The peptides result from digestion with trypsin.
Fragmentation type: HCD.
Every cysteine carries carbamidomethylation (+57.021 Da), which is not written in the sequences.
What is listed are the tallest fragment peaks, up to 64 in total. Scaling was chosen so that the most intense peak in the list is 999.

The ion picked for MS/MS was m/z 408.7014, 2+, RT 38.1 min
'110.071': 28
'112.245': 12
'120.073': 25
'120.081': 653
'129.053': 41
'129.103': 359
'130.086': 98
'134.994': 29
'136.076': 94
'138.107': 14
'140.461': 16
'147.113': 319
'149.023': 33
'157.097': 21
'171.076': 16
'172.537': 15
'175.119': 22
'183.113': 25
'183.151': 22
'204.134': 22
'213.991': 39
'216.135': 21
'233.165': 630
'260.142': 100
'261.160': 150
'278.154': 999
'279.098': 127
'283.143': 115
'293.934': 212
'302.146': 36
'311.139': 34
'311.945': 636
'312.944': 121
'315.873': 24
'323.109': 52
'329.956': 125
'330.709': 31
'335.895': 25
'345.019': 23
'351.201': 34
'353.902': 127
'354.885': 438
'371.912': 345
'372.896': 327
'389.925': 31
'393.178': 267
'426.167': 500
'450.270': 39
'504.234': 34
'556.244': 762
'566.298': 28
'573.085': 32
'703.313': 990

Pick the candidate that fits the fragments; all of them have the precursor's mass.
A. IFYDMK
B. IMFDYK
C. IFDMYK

A, peptide IFYDMK. The number of matched b and y ions is 6 for A, 2 for B and 4 for C.

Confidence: 0.99
Explained peaks: 120.081: imm. F | 129.103: y1-H2O | 130.086: y1-NH3 | 136.076: imm. Y | 147.113: y1 | 233.165: a2 | 260.142: y2-H2O | 261.160: b2 | 278.154: y2 | 279.098: int(YD) | 283.143: int(FY-CO) | 311.139: int(FY) | 393.178: y3 | 426.167: int(FYD) | 556.244: y4 | 703.313: y5